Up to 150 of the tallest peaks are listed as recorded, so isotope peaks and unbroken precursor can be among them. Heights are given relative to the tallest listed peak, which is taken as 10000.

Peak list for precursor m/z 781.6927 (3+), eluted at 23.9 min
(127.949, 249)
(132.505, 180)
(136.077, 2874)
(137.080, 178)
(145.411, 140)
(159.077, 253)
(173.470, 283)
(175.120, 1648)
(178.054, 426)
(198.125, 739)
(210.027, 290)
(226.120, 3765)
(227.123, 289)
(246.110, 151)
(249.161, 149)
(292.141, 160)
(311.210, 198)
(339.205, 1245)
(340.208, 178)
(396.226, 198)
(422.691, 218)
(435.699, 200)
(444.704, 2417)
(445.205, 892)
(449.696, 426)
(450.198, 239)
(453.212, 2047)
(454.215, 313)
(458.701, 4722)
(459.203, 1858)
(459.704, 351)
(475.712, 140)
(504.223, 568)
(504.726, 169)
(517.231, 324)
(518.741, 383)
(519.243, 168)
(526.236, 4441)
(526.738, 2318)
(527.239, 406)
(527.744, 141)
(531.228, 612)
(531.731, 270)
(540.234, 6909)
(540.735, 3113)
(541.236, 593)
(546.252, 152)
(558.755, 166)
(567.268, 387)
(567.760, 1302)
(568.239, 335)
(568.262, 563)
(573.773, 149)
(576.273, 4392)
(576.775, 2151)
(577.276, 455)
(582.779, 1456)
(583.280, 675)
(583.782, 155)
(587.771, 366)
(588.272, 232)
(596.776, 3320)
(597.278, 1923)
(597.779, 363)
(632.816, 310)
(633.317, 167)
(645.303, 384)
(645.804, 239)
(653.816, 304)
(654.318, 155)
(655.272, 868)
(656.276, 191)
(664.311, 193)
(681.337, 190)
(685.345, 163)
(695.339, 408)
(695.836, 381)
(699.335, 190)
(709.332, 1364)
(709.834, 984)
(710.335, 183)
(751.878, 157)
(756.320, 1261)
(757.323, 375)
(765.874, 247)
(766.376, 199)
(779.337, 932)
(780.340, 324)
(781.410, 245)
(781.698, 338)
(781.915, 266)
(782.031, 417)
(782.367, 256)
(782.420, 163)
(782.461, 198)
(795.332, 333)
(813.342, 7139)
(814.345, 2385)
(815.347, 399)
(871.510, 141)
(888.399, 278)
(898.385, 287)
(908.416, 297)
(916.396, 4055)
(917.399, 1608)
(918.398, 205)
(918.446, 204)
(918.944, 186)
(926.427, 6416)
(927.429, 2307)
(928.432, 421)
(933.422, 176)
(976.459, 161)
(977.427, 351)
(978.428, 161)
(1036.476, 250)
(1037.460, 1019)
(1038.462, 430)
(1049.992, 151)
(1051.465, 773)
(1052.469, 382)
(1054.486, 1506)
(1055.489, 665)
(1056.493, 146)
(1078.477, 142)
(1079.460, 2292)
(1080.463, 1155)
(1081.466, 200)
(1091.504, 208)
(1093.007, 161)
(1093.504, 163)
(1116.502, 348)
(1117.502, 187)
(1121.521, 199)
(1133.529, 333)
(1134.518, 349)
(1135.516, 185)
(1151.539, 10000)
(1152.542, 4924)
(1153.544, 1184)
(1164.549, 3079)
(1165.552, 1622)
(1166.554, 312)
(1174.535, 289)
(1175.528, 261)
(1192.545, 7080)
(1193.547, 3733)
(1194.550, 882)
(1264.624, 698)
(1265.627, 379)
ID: TGSFDRDHYLPQLGTSDYDR, 99%
PTMs: none
Molecular formula: C101H147N29O36
Monoisotopic mass: 2342.0564 Da
Precursor mass error: -0.0 ppm
Explained intensity: 85%
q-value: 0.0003
Cleavage: one end was not made by the enzyme
Order taken from the database: F4-D5, Y18-D19
Fragment ions: [(175.120, "y1+ +R"), (453.212, "y3+ +YD"), (568.239, "y4+ +D"), (655.272, "y5+ +S"), (756.320, "y6+ +T"), (813.342, "y7+ +G"), (926.427, "y8+ +L"), (1054.486, "y9+ +Q"), (1151.539, "y10+ +P"), (576.273, "y10++"), (1264.624, "y11+ +L"), (632.816, "y11++"), (918.446, "y15++"), (1093.007, "y18++ +SFD"), (1121.521, "y19++ +G"), (159.077, "b2+ +TG"), (246.110, "b3+ +S"), (664.311, "b6+ +FDR"), (779.337, "b7+ +D"), (916.396, "b8+ +H"), (458.701, "b8++"), (1079.460, "b9+ +Y"), (540.234, "b9++"), (1192.545, "b10+ +L"), (596.776, "b10++"), (645.303, "b11++ +P"), (709.332, "b12++ +Q"), (765.874, "b13++ +L"), (795.332, "y7-H2O+"), (908.416, "y8-H2O+"), (1036.476, "y9-H2O+"), (1037.460, "y9-NH3+"), (518.741, "y9-H2O++"), (1133.529, "y10-H2O+"), (1134.518, "y10-NH3+"), (567.268, "y10-H2O++"), (567.760, "y10-NH3++"), (898.385, "b8-H2O+"), (449.696, "b8-H2O++"), (531.228, "b9-H2O++"), (1174.535, "b10-H2O+"), (587.771, "b10-H2O++"), (888.399, "a8+"), (1051.465, "a9+"), (1164.549, "a10+"), (781.698, "prec+++"), (198.125, "internal PQ-CO"), (226.120, "internal PQ"), (339.205, "internal LPQ"), (396.226, "internal PQLG"), (136.077, "Y immonium"), (137.080, "Y immonium isotope"), (227.123, "internal PQ isotope"), (340.208, "internal LPQ isotope"), (450.198, "b8-H2O++ isotope"), (454.215, "y3+ isotope"), (459.203, "b8++ isotope"), (459.704, "b8++ 2nd isotope"), (519.243, "y9-H2O++ isotope"), (531.731, "b9-H2O++ isotope"), (540.735, "b9++ isotope"), (541.236, "b9++ 2nd isotope"), (568.262, "y10-NH3++ isotope"), (576.775, "y10++ isotope"), (577.276, "y10++ 2nd isotope"), (588.272, "b10-H2O++ isotope"), (597.278, "b10++ isotope"), (597.779, "b10++ 2nd isotope"), (633.317, "y11++ isotope"), (645.804, "b11++ isotope"), (656.276, "y5+ isotope"), (709.834, "b12++ isotope"), (710.335, "b12++ 2nd isotope"), (757.323, "y6+ isotope"), (766.376, "b13++ isotope"), (780.340, "b7+ isotope"), (782.031, "prec+++ isotope"), (782.367, "prec+++ 2nd isotope"), (814.345, "y7+ isotope"), (815.347, "y7+ 2nd isotope"), (917.399, "b8+ isotope"), (918.398, "b8+ 2nd isotope"), (918.944, "y15++ isotope"), (927.429, "y8+ isotope"), (928.432, "y8+ 2nd isotope"), (1038.462, "y9-NH3+ isotope"), (1052.469, "a9+ isotope"), (1055.489, "y9+ isotope"), (1056.493, "y9+ 2nd isotope"), (1080.463, "b9+ isotope"), (1081.466, "b9+ 2nd isotope"), (1093.504, "y18++ isotope"), (1135.516, "y10-NH3+ isotope"), (1152.542, "y10+ isotope"), (1153.544, "y10+ 2nd isotope"), (1165.552, "a10+ isotope"), (1166.554, "a10+ 2nd isotope"), (1193.547, "b10+ isotope"), (1194.550, "b10+ 2nd isotope"), (1265.627, "y11+ isotope")]

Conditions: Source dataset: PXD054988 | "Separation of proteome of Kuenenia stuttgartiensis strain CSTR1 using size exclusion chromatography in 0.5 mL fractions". The sample under study is from Candidatus Kuenenia stuttgartensis. Sample conditions: run type: fraction series; strain: CSTR1; material: cell extract; extract: size exclusion fraction F3 (0.5 mL); fraction: F3. For digestion, trypsin was used. The spectra come from Orbitrap Fusion, and fragmentation was by HCD.